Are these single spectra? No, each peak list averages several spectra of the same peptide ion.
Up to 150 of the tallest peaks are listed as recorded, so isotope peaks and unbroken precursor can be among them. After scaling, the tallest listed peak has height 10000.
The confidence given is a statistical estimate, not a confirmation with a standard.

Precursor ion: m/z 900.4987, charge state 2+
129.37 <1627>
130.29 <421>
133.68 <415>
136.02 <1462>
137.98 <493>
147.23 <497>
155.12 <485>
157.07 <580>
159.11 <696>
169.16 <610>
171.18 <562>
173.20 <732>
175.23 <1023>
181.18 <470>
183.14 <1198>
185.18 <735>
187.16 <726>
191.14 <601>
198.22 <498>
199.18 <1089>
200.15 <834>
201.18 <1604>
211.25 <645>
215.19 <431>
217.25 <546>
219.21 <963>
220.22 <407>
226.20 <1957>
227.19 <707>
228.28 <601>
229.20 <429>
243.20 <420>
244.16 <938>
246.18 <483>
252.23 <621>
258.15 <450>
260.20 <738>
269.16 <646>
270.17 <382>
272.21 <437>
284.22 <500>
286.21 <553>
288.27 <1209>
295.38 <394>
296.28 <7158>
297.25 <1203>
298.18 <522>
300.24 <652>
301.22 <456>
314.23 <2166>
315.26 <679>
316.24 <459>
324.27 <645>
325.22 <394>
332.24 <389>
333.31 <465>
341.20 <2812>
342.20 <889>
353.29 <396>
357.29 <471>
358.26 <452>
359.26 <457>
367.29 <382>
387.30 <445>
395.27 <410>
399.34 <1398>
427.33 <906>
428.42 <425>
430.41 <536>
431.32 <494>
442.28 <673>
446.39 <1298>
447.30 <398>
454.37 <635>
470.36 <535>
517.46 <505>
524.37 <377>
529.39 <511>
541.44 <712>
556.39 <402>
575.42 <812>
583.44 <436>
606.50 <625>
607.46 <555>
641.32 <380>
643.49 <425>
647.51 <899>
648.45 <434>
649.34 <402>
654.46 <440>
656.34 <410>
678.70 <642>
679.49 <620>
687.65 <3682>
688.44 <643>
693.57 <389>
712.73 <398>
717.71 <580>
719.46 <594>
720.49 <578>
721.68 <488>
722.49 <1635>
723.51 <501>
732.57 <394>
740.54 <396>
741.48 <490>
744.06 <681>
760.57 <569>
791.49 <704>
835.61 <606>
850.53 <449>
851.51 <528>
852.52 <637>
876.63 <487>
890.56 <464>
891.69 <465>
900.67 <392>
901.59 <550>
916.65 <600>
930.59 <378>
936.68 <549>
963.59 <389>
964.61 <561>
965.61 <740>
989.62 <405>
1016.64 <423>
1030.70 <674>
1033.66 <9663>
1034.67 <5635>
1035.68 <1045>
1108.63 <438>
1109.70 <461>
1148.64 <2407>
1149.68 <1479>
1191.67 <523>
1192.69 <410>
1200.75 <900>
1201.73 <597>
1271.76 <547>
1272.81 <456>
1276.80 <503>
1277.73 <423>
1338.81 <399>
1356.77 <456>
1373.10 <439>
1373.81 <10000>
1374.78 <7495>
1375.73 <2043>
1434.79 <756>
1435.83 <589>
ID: LSIIPQDPTLFEGTIR - secure, 99%
Elemental formula: C82H134N20O25
Calculated monoisotopic mass: 1798.9829 Da
Bond coverage: 13 of 15
Protein match: ABC transporter C family MRP4 (MRP4, A7KVC2)
Residues: 1344-1359
Order taken from the database: L1-S2, G13-T14
Annotation: 1373.81 (y12) | 1033.66 (y9) | 1374.78 (y12 isotope) | 296.28 (b3-H2O) | 1034.67 (y9 isotope) | 687.65 (y12²⁺) | 1148.64 (y10) | 314.23 (b3) | 722.49 (y6) | 201.18 (b2) | 1149.68 (y10 isotope) | 399.34 (a4) | 446.39 (y4) | 288.27 (y2) | 183.14 (b2-H2O) | 175.23 (y1) | 427.33 (b4) | 575.42 (y5) | 965.61 (b9) | 173.20 (a2) | 835.61 (y7) | 286.21 (a3) | 936.68 (y8) | 1276.80 (y11) | 723.51 (y6 isotope) | 1356.77 (y12-NH3) | 1277.73 (y11 isotope) | 1016.64 (y9-NH3) | 447.30 (y4 isotope) | 524.37 (b5)

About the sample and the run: Species of origin: Zea mays. Method used for fragmentation: HCD. Fragment tolerance: 0.5 m/z.